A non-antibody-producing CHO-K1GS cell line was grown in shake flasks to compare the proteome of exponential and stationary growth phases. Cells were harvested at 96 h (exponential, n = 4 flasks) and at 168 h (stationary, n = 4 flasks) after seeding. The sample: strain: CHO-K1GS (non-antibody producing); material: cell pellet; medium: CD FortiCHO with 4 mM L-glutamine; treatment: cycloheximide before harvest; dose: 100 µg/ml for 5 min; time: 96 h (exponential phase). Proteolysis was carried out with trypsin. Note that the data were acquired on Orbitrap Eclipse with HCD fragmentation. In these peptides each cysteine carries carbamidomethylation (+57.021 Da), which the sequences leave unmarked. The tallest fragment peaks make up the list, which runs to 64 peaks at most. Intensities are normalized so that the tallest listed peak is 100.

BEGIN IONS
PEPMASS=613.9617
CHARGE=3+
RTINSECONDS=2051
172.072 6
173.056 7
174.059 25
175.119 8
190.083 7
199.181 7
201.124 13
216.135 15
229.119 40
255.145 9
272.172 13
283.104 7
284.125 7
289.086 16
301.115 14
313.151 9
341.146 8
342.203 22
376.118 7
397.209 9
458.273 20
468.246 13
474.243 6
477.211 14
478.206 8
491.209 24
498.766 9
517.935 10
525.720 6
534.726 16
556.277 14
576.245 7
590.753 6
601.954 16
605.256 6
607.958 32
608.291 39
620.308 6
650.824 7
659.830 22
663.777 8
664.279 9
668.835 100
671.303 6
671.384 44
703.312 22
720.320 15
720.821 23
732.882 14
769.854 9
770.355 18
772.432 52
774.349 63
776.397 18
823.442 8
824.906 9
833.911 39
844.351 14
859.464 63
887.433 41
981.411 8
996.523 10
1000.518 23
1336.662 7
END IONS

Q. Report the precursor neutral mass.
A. First m/z − 1.00728, then × 3: 1838.863 Da.

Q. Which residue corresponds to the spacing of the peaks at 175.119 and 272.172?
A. Spacing 97.053 -> proline (P), residue mass 97.053.

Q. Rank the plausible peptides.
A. [Acetyl]-MDSKPNEHSTGGVSVPR
Certainty: very strong

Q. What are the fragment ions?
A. 175.119: y1 | 272.172: y2 | 458.273: y4 | 671.384: y7 | 772.432: y8 | 859.464: y9 | 996.523: y10 | 498.766: y10^2 | 620.308: y12^2 | 1336.662: y13 | 668.835: y13^2 | 732.882: y14^2 | 776.397: y15^2 | 517.935: y15^3 | 833.911: y16^2 | 556.277: y16^3 | 174.059: b1 | 289.086: b2 | 376.118: b3 | 844.351: b7 | 981.411: b8 | 491.209: b8^2 | 534.726: b9^2 | 255.145: y2-17 | 659.830: y13-18^2 | 824.906: y16-18^2 | 525.720: b9-18^2 | 576.245: b10-18^2 | 607.958: parent-18^3 | 608.291: parent-17^3 | 216.135: internal-SK | 341.146: internal-PNE | 478.206: internal-PNEH